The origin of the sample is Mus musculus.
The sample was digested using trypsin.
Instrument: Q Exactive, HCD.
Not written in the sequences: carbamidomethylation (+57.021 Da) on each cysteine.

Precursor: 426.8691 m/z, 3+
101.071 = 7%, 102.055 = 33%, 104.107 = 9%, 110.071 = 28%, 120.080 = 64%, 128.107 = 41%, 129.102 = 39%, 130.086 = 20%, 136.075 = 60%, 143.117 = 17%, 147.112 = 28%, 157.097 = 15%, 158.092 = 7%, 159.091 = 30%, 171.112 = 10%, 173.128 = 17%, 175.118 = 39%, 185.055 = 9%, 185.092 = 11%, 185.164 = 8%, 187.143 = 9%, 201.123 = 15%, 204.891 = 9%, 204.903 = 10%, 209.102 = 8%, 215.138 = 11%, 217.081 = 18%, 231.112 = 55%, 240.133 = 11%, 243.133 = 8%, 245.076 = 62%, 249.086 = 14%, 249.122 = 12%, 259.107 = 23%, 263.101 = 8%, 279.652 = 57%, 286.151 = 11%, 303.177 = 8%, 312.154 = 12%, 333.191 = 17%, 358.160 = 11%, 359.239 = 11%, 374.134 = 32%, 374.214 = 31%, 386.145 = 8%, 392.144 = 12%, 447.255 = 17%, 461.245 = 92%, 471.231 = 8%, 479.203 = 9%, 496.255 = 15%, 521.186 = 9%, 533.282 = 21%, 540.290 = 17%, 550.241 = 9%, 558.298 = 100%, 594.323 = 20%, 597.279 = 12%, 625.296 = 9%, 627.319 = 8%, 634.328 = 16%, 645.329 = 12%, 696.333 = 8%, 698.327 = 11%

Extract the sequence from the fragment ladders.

The precursor sits at m/z 426.8691 with charge 3+, so the neutral mass is 1277.585 Da.

y series, read from the C-terminus, starting from water plus a proton (19.018):
y1 175.118: +156.100 = R
y2 303.177: +128.059 = Q
y3 374.214: +71.037 = A
y4 461.245: +87.031 = S
y5 558.298: +97.053 = P
y6 645.329: +87.031 = S
The gap from the last y ion to the whole peptide (MH+) is 633.26, which corresponds to a gap, left open

b series, N-terminal end first, starting from the mass of a proton (1.007):
b(n) 392.144: +391.137 = a gap, left open
b(n) 521.186: +129.042 = E

b 521.186 plus y 645.329 differs from the neutral mass plus two protons by 113.09 = L/I

These steps get as far as <391.137>ELSPSAQR, leaving the gaps open. L stands for leucine or isoleucine, which have the same mass.

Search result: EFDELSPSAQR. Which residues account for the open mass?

The gap of 391.137 is EFD, calculated 391.138.
Total: 1277.589 Da calculated, 1277.585 Da from the precursor.

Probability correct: 99%
Labelled peaks:
ion	m/z
imm(Q)	101.071
a1	102.055
imm(F)	120.080
internal SP-CO	157.097
y1-NH3	158.092
internal LS-CO	173.128
y1	175.118
internal SP	185.092
internal LS	201.123
internal EL-CO	215.138
internal DE-CO	217.081
internal EL	243.133
internal DE	245.076
a2	249.122
b2-H2O	259.107
internal FD	263.101
y5 2+	279.652
y2-NH3	286.151
y2	303.177
internal DEL	358.160
b3-H2O	374.134
y3	374.214
b3	392.144
y4	461.245
b4	521.186
y5-H2O	540.290
y5	558.298
y6-H2O	627.319
y6	645.329